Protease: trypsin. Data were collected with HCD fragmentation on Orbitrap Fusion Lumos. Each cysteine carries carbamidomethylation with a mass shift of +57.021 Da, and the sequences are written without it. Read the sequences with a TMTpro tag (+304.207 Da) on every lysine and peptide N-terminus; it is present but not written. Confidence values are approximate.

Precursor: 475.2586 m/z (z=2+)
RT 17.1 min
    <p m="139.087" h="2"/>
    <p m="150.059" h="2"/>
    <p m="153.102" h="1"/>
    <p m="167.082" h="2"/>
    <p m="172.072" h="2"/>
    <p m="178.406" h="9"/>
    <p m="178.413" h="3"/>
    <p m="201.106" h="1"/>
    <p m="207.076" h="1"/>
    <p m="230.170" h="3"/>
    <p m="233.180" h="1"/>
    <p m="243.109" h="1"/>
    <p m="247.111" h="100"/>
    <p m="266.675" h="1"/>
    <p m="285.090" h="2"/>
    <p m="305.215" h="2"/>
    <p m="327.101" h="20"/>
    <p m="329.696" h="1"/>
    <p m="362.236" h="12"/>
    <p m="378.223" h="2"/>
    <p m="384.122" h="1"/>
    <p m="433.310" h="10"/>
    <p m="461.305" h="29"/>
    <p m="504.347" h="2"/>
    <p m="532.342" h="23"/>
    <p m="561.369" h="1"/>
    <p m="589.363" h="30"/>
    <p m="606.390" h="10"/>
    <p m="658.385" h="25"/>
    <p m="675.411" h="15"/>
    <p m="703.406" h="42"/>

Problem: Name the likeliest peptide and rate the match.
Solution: GVAGNPM
Confidence in the match: 99%

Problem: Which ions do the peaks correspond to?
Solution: 247.111 is y2+, 703.406 is b5+, 589.363 is b4+, 461.305 is b2+, 532.342 is b3+, 675.411 is a5+, 362.236 is b1+, 433.310 is a2+, 305.215 is intact tag, 504.347 is a3+, 150.059 is y1+, 172.072 is int(GN), 561.369 is a4+, 243.109 is int(AGN)

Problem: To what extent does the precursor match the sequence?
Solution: The m/z should be 475.2584 in theory, so the error is +0.3 ppm.

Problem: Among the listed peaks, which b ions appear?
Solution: b1, b2, b3, b4 and b5.

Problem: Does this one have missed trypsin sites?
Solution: Count: 0.